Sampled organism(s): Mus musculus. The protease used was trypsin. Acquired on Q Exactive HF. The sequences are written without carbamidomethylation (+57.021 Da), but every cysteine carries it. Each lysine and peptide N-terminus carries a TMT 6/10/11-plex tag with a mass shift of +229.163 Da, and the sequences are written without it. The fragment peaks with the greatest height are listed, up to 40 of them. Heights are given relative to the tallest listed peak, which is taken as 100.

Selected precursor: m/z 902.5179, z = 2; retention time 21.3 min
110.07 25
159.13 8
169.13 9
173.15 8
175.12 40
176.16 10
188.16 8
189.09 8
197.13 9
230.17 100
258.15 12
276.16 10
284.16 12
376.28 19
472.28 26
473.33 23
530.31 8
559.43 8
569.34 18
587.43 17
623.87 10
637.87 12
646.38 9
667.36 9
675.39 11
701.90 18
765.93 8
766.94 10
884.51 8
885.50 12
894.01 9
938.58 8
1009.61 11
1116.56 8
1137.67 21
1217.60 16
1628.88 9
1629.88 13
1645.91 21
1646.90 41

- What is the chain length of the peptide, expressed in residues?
  11 residues in total.

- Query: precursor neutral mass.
  1803.021 Da. Working: subtract the proton mass 1.00728 from the m/z, then multiply by 2.

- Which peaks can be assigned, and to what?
  110.07 -> H immonium, 175.12 -> y1, 230.17 -> intact tag, 530.31 -> y4, 559.43 -> a1, 569.34 -> b6++, 587.43 -> b1, 637.87 -> b7++, 667.36 -> y5, 701.90 -> b8++, 765.93 -> b9++, 894.01 -> precursor-NH3++, 938.58 -> b4, 1009.61 -> b5, 1116.56 -> y9, 1137.67 -> b6, 1217.60 -> y10

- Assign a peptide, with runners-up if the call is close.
  KTSYAQHQQVR
Posterior probability: 0.99

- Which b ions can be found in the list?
  b1, b4, b5, b6, b7, b8 and b9.